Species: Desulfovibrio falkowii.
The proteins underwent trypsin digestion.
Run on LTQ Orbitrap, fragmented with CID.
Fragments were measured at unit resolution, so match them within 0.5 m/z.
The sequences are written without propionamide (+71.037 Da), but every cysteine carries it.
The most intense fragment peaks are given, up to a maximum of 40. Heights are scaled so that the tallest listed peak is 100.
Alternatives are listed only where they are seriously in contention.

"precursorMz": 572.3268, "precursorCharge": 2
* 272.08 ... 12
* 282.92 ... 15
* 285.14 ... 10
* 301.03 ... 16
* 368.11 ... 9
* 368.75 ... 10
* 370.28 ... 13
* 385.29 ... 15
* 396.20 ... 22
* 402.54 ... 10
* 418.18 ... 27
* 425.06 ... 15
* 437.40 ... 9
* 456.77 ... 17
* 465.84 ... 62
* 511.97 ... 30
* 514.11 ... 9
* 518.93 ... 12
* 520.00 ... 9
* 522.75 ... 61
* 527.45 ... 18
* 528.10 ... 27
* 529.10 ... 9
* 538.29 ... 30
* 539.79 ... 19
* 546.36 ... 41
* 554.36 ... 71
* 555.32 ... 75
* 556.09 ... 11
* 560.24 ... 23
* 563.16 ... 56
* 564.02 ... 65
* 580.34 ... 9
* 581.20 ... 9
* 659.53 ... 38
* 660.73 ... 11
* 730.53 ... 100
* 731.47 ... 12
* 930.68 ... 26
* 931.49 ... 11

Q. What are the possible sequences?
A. VNSIAIKNER
Estimated probability: 99%

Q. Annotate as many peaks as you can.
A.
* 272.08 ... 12 none
* 282.92 ... 15 none
* 285.14 ... 10 none
* 301.03 ... 16 b3
* 368.11 ... 9 none
* 368.75 ... 10 none
* 370.28 ... 13 none
* 385.29 ... 15 none
* 396.20 ... 22 b4-H2O
* 402.54 ... 10 none
* 418.18 ... 27 y3
* 425.06 ... 15 none
* 437.40 ... 9 none
* 456.77 ... 17 none
* 465.84 ... 62 y8(2+)
* 511.97 ... 30 none
* 514.11 ... 9 none
* 518.93 ... 12 none
* 520.00 ... 9 none
* 522.75 ... 61 y9(2+)
* 527.45 ... 18 none
* 528.10 ... 27 none
* 529.10 ... 9 none
* 538.29 ... 30 none
* 539.79 ... 19 none
* 546.36 ... 41 y4
* 554.36 ... 71 none
* 555.32 ... 75 none
* 556.09 ... 11 none
* 560.24 ... 23 none
* 563.16 ... 56 p-H2O(2+)
* 564.02 ... 65 none
* 580.34 ... 9 b6-H2O
* 581.20 ... 9 none
* 659.53 ... 38 y5
* 660.73 ... 11 y5 isotope
* 730.53 ... 100 y6
* 731.47 ... 12 y6 isotope
* 930.68 ... 26 y8
* 931.49 ... 11 y8 isotope

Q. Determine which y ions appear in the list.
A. y3, y4, y5, y6, y8 and y9.

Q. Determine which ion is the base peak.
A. The peak at m/z 730.53 is assigned to y6, which represents the last 6 residues (AIKNER), charge 1+.

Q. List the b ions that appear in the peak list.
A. b3.

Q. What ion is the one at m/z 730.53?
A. The annotation at m/z 730.53 is y6, which stands for the last 6 residues (AIKNER), charge 1+.